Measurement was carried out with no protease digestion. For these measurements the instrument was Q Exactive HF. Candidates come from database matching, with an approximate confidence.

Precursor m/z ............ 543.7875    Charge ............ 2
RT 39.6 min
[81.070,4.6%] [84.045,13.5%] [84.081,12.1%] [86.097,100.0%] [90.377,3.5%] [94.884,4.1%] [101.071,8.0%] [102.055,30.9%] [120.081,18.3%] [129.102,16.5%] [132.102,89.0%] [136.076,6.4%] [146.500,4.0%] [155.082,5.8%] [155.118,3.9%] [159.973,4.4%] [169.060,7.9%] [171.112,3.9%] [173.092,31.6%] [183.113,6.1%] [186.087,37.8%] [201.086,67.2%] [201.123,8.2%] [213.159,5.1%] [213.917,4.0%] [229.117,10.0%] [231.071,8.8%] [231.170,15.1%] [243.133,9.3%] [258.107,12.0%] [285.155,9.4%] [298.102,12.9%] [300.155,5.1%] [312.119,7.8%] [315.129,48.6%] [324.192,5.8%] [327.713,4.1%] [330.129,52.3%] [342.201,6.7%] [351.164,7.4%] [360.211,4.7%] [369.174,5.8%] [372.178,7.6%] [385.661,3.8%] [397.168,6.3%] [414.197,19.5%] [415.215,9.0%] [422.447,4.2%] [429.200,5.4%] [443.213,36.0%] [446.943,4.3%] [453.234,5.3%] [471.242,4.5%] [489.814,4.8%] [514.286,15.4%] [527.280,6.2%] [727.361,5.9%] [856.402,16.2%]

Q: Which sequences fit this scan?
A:
1) AEELVGQEVL [confident]

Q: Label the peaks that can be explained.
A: 84.045 -> imm E-H2O, 86.097 -> imm L/I, 101.071 -> imm Q, 102.055 -> imm E, 132.102 -> y1, 173.092 -> a2, 186.087 -> internal GQ, 201.086 -> b2, 201.123 -> internal EV-CO, 213.159 -> y2-H2O, 229.117 -> internal EV, 231.170 -> y2, 243.133 -> internal EL, 258.107 -> internal QE, 285.155 -> internal VGQ, 312.119 -> b3-H2O, 315.129 -> internal GQE, 330.129 -> b3, 342.201 -> y3-H2O, 360.211 -> y3, 372.178 -> internal EEL, 414.197 -> internal VGQE, 415.215 -> a4, 443.213 -> b4, 471.242 -> y4-NH3, 527.280 -> y5-H2O, 727.361 -> b7, 856.402 -> b8

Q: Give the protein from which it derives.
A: Phospholipase A and acyltransferase 3 (PLAAT3, P53816), residues 96 to 105.

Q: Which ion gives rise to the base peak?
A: The peak at m/z 86.097 is the ion imm L/I, which here means the immonium ion of leucine or isoleucine.